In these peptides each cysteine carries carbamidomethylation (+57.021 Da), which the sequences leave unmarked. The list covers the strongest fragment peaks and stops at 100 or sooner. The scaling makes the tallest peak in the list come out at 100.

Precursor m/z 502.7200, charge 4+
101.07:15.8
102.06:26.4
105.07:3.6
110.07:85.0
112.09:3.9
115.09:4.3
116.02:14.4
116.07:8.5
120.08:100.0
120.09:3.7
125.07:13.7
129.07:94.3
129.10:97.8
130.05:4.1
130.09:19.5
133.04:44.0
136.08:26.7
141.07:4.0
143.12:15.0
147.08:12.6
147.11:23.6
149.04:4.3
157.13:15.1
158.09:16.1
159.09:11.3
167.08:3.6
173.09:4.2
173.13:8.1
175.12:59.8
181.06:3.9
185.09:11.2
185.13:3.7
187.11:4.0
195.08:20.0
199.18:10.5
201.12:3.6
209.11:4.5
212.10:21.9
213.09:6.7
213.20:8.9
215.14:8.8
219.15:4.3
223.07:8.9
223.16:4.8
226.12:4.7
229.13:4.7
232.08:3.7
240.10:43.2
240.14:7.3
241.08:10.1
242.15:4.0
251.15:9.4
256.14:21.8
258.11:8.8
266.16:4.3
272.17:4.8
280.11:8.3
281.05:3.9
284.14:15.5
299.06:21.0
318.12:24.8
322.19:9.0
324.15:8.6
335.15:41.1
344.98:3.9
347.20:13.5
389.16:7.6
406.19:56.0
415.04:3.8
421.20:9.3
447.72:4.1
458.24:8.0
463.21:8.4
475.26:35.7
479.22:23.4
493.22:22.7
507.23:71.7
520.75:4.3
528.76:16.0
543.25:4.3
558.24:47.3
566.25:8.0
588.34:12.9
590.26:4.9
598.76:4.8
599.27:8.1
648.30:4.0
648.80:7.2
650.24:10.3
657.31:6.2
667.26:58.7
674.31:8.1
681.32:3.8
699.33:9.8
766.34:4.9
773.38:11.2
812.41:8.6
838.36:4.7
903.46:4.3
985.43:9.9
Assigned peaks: y1 +R 175.12; y2 +C 335.15; y3 +A 406.19; y4 +T 507.23; y5 +C 667.26; y6 +V 766.34; b2 +EQ 258.11; y1-NH3 158.09; y2-NH3 318.12; y3-NH3 389.16; y5-NH3 650.24; b2-H2O 240.10; b2-NH3 241.08; a1 102.06; internal PWH 421.20; internal PWHKEC 838.36; Q immonium 101.07; H immonium 110.07; R-NH3 immonium 112.09; F immonium 120.08; C(cam) immonium 133.04; W immonium 159.09
Likeliest peptide: EQPWHKECFVCTACR (secure)
Mass error: -2.0 ppm
Bond coverage: 7 of 14
Protein: Four and a half LIM domains protein 2 (FHL2, Q14192)
Location: 178-192
Measured neutral mass: 2006.851 Da

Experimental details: The biological source of the sample is Homo sapiens. Conditions of this sample: material: primary fibroblasts; treatment: interleukin 1-beta; extract: cytoplasmic fraction; method: Q Exactive, data-dependent, label-free. The digestion used trypsin. Note that fragmentation was by HCD.